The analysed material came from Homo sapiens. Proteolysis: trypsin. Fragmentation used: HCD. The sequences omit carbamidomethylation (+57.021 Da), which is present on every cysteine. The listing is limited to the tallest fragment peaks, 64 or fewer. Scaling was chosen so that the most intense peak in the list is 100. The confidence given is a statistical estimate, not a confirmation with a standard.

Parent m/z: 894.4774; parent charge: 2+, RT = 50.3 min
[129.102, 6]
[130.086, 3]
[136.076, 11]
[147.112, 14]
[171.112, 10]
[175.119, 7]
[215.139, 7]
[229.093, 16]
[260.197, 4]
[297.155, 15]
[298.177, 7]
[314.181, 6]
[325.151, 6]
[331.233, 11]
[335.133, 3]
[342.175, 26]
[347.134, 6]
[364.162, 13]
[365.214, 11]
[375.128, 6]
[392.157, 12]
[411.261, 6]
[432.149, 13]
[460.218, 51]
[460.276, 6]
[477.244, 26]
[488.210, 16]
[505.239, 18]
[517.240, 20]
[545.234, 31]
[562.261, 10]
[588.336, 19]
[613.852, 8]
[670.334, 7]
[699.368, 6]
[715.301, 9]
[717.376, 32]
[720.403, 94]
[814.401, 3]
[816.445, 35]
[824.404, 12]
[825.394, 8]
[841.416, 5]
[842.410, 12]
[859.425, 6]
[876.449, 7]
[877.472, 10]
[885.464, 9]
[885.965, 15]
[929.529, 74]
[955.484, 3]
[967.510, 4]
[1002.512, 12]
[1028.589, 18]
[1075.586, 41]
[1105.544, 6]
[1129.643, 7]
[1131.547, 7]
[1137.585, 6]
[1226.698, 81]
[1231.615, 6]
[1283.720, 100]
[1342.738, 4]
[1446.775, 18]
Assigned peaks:
| m/z | ion |
|---|---|
| 147.112 | y(1) |
| 260.197 | y(2) |
| 331.233 | y(3) |
| 460.276 | y(4) |
| 588.336 | y(5) |
| 717.376 | y(6) |
| 816.445 | y(7) |
| 929.529 | y(8) |
| 1028.589 | y(9) |
| 1129.643 | y(10) |
| 1226.698 | y(11) |
| 613.852 | y(11)(2+) |
| 1283.720 | y(12) |
| 1446.775 | y(13) |
| 171.112 | b(2) |
| 342.175 | b(4) |
| 505.239 | b(5) |
| 562.261 | b(6) |
| 859.425 | b(9) |
| 129.102 | y(1)-18 |
| 130.086 | y(1)-17 |
| 699.368 | y(6)-18 |
| 325.151 | b(4)-17 |
| 488.210 | b(5)-17 |
| 545.234 | b(6)-17 |
| 841.416 | b(9)-18 |
| 842.410 | b(9)-17 |
| 955.484 | b(10)-17 |
| 314.181 | a(4) |
| 477.244 | a(5) |
| 885.965 | prec-17(2+) |
| 229.093 | internal GGN |
| 298.177 | internal PTV |
| 335.133 | internal GNY |
| 392.157 | internal GGNY |
| 411.261 | internal PTVL |
| 136.076 | Imm-Y |
Best match: LGGNYGPTVLVQ[+0.9840]QEALK 98%
Modifications: deamidation on Q12
Chemical formula: C80H130N20O26
Calculated monoisotopic mass: 1786.9465 Da
Matched intensity: 64%
Bonds covered: 14 of 16
Protein match: Branched-chain-amino-acid aminotransferase, mitochondrial (BCAT2, O15382)
Taxon: Homo sapiens
Neutral mass: 1786.940 Da